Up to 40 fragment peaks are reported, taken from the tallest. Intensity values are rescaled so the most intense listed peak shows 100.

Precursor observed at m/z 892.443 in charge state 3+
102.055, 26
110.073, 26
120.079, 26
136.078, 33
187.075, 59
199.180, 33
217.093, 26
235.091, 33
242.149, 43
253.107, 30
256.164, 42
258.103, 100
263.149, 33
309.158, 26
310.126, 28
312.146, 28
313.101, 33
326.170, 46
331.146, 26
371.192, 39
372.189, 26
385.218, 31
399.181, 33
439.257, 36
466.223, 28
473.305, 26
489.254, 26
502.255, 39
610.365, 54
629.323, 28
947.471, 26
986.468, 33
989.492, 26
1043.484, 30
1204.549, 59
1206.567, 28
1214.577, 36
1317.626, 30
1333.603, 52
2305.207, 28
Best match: GEAIALGIAQMSTVEMSTC[+57.0215]DHGVVAK (prob. 90%)
Mods: carbamidomethylation on C19; Backbone bonds with an ion: 8 of 25; Neutral mass: 2674.307 Da; Residues whose order the peaks leave open: G1-E2, A5-V14, M16-S17, T18-D20, G22-K26
Identified fragments: 102.055 (Imm-E); 110.073 (Imm-H); 187.075 (b2); 242.149 (internal-ALG); 256.164 (internal-AIA); 258.103 (b3); 371.192 (b4); 473.305 (y5); 610.365 (y6); 986.468 (y9); 1204.549 (y11); 1333.603 (y12)

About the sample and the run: Enzyme used for proteolysis: trypsin.